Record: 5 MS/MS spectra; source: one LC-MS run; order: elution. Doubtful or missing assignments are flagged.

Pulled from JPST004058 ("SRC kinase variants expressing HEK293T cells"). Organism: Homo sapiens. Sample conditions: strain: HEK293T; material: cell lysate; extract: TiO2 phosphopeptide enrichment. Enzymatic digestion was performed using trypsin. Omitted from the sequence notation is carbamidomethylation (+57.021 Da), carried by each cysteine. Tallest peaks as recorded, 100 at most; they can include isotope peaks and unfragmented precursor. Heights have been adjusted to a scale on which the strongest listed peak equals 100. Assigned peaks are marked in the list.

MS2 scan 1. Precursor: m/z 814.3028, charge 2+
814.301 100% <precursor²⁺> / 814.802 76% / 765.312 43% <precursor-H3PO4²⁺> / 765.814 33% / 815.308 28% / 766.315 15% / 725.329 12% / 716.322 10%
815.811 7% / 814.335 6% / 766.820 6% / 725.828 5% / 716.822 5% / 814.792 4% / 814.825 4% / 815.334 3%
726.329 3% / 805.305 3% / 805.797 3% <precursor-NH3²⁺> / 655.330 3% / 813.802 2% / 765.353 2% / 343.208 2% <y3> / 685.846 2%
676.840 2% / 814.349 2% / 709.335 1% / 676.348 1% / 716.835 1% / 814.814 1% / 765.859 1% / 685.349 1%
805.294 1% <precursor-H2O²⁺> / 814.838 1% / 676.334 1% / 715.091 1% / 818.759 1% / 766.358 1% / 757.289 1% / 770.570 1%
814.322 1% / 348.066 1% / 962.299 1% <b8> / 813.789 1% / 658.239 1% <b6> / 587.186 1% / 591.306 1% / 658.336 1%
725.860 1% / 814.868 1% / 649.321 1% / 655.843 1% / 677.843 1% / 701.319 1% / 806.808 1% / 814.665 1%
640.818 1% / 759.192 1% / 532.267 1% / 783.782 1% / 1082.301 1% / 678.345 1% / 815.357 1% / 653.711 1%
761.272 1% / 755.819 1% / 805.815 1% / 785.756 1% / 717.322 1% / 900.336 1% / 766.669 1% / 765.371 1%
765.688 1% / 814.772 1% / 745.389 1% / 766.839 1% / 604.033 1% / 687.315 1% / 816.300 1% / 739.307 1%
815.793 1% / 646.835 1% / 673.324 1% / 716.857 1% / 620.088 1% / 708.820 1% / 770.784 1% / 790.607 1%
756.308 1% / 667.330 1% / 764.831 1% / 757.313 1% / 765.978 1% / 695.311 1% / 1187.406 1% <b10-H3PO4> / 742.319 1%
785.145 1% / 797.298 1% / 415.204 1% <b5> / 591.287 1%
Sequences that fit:
1. RGGSGY[Phospho]HS[Phospho]RS[Phospho]PAR [about even]

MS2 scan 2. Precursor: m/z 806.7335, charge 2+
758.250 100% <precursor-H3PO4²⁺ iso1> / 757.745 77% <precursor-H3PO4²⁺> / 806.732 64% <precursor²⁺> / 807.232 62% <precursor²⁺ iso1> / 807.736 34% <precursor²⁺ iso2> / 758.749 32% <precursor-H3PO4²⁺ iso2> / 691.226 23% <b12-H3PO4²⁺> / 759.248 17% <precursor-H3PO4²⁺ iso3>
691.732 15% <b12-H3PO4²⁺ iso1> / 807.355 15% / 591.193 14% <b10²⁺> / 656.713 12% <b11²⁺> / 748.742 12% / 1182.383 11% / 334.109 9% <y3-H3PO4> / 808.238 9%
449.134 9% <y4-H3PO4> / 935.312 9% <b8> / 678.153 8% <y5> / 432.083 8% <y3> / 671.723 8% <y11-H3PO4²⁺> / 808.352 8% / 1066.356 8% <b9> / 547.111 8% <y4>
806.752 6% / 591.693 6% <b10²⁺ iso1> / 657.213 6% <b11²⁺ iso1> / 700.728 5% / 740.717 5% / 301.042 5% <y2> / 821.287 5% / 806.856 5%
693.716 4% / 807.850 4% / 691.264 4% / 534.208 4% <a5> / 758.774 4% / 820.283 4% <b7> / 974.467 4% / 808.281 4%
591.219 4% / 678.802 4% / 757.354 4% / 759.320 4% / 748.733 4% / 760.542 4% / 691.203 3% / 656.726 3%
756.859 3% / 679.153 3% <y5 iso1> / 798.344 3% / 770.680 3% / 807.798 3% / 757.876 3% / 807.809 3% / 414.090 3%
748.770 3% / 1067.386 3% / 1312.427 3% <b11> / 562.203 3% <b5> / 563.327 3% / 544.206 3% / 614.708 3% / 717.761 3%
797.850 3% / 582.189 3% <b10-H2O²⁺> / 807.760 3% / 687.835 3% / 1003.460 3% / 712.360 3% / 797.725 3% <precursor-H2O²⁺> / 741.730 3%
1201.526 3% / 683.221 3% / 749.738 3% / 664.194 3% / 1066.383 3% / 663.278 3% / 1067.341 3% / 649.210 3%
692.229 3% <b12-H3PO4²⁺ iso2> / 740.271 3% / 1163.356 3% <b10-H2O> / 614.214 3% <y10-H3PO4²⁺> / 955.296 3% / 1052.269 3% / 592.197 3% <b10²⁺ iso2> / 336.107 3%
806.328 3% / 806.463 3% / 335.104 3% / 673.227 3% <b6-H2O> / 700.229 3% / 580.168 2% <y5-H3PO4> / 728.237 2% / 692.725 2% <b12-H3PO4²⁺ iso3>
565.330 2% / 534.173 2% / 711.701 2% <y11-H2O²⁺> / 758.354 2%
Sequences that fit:
1. GDDHHEEDMDMS[Phospho]D [almost certain]
Precursor mass error: +2.1 ppm | Explained intensity: 70% | Protein match: Serine/arginine-rich splicing factor 11 (SRSF11, Q05519)

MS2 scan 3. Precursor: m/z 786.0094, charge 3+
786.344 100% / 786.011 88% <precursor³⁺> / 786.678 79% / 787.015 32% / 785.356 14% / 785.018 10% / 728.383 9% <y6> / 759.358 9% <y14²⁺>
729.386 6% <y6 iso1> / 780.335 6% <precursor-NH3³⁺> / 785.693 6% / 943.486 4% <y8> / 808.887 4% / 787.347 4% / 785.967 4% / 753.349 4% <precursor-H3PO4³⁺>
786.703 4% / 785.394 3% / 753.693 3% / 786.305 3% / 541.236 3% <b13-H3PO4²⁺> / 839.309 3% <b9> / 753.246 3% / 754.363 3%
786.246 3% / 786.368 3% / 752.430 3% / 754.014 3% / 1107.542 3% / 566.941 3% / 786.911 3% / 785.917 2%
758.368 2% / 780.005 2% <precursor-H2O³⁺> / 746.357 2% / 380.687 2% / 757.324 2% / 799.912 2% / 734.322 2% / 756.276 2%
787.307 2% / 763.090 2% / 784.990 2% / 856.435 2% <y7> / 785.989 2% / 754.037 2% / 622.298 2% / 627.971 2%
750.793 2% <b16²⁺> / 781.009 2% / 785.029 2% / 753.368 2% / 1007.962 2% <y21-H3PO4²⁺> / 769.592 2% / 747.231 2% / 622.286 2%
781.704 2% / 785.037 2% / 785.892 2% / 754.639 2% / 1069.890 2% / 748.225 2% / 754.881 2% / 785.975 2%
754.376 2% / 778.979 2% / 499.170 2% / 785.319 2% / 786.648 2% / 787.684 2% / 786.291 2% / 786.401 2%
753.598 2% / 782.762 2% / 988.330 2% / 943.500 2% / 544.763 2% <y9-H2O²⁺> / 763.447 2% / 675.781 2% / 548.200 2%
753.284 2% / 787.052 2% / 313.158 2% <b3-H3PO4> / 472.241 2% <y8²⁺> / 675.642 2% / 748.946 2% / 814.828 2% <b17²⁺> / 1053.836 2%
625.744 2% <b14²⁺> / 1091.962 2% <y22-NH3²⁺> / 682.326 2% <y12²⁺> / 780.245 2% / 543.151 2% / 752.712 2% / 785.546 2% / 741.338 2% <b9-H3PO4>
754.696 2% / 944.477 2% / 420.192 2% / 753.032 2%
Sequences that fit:
1. RSS[Phospho]AGGGGEPGEGAYSQPGYHVR [about even]
2. RS[Phospho]SAGGGGEPGEGAYSQPGYHVR [about even]
These differ only in where the modification sits.
Protein match: Ankyrin repeat domain-containing protein 26 (ANKRD26, Q9UPS8)

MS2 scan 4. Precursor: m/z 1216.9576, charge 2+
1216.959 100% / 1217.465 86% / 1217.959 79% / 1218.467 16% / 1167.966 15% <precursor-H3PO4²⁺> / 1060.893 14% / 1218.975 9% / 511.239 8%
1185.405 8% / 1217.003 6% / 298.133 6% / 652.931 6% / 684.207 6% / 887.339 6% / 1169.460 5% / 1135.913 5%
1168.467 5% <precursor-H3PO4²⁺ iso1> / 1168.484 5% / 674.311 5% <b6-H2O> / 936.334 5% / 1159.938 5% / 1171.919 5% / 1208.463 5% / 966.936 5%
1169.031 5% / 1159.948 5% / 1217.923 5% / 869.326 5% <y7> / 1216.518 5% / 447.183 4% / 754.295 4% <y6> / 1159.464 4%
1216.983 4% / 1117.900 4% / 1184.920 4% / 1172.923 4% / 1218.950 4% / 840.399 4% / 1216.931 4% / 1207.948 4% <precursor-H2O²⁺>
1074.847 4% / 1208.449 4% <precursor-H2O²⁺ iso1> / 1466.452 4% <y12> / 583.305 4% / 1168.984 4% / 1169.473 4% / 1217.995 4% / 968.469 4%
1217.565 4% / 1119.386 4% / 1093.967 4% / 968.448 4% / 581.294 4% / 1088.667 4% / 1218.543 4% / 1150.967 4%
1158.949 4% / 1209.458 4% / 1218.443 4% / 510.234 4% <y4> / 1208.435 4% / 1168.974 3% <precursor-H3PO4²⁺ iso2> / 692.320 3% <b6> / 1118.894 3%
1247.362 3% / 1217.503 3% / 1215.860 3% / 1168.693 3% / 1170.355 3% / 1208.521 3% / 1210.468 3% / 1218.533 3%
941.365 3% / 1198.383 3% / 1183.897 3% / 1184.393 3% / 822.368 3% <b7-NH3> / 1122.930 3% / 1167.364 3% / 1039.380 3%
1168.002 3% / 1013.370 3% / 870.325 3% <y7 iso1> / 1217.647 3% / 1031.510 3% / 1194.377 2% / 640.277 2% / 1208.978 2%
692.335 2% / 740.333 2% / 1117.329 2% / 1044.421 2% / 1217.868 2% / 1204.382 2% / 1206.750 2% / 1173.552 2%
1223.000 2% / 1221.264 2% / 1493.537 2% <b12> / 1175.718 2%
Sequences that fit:
1. VVDYSQFQES[Phospho]DDADEDYGRD [more likely than not]

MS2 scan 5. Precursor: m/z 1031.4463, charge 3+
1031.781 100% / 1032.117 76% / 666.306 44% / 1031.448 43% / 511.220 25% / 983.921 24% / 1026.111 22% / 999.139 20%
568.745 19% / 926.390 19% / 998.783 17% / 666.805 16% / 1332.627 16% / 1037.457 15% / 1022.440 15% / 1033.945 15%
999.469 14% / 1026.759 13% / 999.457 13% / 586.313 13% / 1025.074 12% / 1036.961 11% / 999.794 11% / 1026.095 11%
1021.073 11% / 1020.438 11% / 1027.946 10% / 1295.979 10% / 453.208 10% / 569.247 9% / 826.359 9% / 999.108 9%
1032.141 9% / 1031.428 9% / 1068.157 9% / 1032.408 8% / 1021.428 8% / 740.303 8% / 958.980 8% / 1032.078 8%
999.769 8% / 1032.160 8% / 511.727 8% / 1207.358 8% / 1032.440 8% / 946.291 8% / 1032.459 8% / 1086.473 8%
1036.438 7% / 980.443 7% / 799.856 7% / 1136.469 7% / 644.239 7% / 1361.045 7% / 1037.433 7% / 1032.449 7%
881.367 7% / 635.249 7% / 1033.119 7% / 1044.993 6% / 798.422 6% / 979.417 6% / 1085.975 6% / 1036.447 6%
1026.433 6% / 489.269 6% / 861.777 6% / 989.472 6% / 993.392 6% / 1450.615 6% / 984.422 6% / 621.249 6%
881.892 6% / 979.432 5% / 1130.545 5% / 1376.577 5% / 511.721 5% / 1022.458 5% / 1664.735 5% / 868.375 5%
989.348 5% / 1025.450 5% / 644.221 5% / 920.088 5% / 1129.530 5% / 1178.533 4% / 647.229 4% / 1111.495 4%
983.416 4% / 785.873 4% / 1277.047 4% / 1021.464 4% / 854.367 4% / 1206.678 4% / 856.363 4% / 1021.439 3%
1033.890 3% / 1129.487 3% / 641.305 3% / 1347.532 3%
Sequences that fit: no reliable match